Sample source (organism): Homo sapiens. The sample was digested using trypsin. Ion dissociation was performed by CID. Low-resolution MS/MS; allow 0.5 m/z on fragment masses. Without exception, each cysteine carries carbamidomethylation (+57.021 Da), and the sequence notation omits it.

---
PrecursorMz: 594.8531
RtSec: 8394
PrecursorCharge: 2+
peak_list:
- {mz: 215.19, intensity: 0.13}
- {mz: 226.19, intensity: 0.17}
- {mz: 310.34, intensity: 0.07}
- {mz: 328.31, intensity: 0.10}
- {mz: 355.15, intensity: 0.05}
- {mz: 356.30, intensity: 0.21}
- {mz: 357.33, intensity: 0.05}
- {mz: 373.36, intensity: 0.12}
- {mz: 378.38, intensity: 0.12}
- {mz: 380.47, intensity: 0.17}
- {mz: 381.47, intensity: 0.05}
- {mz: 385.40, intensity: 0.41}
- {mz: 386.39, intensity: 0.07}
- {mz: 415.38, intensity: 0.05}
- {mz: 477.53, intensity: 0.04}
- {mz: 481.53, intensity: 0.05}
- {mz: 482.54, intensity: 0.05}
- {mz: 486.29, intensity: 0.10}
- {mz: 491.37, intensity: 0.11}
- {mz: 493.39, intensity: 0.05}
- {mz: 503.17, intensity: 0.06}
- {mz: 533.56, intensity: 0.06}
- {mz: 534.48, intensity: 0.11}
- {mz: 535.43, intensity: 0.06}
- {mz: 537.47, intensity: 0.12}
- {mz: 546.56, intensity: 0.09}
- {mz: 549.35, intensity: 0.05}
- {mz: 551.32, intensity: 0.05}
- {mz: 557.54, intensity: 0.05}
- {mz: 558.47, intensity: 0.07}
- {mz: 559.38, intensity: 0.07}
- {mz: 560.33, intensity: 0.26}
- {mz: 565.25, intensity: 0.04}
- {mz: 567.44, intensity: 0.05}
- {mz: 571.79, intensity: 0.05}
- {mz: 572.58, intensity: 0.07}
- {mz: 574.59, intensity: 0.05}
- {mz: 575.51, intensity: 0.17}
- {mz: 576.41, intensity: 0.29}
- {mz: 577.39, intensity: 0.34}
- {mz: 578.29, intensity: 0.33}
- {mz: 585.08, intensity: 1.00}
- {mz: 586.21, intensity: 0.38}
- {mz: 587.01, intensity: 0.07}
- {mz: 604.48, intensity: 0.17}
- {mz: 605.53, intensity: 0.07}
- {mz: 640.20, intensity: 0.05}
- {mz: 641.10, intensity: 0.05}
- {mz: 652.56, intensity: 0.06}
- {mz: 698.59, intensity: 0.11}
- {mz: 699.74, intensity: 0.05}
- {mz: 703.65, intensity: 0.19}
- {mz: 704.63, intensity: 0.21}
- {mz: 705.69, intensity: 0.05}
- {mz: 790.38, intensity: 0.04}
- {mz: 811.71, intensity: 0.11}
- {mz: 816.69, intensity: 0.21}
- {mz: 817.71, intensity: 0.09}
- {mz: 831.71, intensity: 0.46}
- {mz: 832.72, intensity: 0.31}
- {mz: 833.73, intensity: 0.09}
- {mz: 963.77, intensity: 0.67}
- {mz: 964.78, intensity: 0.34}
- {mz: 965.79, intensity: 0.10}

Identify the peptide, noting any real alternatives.
* PQFLVLISSGK, probability 0.99

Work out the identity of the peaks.
b2: 226.19
b3-NH3: 356.30
b3-NH3 isotope: 357.33
b3: 373.36
y4: 378.38
y9++: 482.54
b4: 486.29
y5: 491.37
y10-H2O++: 537.47
y10++: 546.56
a5: 557.54
b5-H2O: 567.44
y6: 604.48
y6 isotope: 605.53
b6: 698.59
b6 isotope: 699.74
y7: 703.65
b7: 811.71
y8: 816.69
y8 isotope: 817.71
y9: 963.77
y9 isotope: 964.78

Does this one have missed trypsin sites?
Missed cleavages: none.